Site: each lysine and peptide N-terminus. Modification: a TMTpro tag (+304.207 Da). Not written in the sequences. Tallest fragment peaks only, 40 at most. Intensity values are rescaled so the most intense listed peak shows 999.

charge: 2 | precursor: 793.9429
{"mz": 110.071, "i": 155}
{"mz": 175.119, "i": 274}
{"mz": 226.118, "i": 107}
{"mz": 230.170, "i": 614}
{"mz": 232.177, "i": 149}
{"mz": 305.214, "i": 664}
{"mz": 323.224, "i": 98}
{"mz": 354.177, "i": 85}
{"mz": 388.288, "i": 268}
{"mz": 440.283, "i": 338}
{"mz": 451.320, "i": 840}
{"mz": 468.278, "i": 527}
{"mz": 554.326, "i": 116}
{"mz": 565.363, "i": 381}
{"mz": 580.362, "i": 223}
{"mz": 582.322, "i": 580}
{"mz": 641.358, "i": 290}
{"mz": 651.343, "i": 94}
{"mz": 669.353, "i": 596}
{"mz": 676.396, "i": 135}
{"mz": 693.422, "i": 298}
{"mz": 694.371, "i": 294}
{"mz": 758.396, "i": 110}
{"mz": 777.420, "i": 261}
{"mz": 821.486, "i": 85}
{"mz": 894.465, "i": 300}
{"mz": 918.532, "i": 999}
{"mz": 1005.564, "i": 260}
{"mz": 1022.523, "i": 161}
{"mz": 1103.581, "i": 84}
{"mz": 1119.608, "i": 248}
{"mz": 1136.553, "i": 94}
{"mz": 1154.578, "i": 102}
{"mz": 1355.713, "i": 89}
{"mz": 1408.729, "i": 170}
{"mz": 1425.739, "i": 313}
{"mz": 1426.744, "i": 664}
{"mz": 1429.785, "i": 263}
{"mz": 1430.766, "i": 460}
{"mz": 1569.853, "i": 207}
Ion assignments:
451.320  y1
565.363  y2
693.422  y3
821.486  y4
918.532  y5
1005.564  y6
1119.608  y7
468.278  b1
582.322  b2
669.353  b3
894.465  b5
1022.523  b6
676.396  y3-NH3
651.343  b3-H2O
440.283  a1
554.326  a2
641.358  a3
226.118  internal PQ
354.177  internal PQQ
305.214  tag ion
Ranking: {"YNSPQQNK": "99%"}
Modified residues: only the fixed ones; Molecular formula: C57[13C]14H113N15[15N]4O21; Calculated monoisotopic mass: 1585.8710 Da; Intensity explained: 59%; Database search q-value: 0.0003; Measured neutral mass: 1585.871 Da; Residues the ladder does not order: none

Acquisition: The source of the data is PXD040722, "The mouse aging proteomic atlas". Sample organism: Mus musculus. Tissue pulverised in liquid nitrogen; whole-tissue lysate in Laemmli buffer or low-soluble fraction after SDS/water washes; S-Trap trypsin digestion, TMT16plex labelling, high-pH RP fractionation; nano-LC C18 on Orbitrap Fusion Lumos, positive DDA. The sample: strain: C57BL/6J; genotype: wild type; mixed in run: ages 6, 15, 24 and 30 months. Digestion: trypsin. The instrument used was Orbitrap Fusion Lumos.